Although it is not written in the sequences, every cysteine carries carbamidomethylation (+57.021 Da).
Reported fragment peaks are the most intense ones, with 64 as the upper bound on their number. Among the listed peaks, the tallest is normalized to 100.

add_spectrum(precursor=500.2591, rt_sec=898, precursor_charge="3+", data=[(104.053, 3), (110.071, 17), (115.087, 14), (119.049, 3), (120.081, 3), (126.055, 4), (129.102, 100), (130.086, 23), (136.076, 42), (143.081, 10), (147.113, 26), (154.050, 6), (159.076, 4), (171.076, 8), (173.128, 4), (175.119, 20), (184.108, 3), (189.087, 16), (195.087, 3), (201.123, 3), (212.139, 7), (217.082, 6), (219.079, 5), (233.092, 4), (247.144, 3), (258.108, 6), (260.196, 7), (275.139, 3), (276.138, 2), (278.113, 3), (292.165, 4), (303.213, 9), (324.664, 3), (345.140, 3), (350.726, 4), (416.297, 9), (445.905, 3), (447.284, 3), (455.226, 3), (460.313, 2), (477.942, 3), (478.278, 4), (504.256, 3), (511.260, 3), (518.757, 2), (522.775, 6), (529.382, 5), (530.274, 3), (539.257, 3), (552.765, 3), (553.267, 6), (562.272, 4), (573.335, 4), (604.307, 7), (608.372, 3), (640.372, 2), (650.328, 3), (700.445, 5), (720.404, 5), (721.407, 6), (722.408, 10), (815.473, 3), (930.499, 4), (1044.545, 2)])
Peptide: YKYNDDGNLIKR - 0.99
Modifications: none; Elemental formula: C66H103N19O21; Precursor error: -1.4 ppm; Share of listed intensity explained: 26%; Backbone bonds with an ion: 10 of 11; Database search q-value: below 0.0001; Protein: Exported protein (VSAL_II0969, B6ESN2); Residues: 153-164; Neutral mass: 1497.755 Da; Stretches of unproven order: G7-N8
Assignments: 175.119 y1; 303.213 y2; 416.297 y3; 529.382 y4; 700.445 y6; 350.726 y6^2; 815.473 y7; 930.499 y8; 1044.545 y9; 522.775 y9^2; 604.307 y10^2; 445.905 y11^3; 292.165 b2; 455.226 b3; 275.139 b2-NH3; 136.076 imm. Y

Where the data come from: Species sampled: Aliivibrio salmonicida LFI1238. Digestion: trypsin. Recorded with HCD fragmentation (instrument: Q Exactive).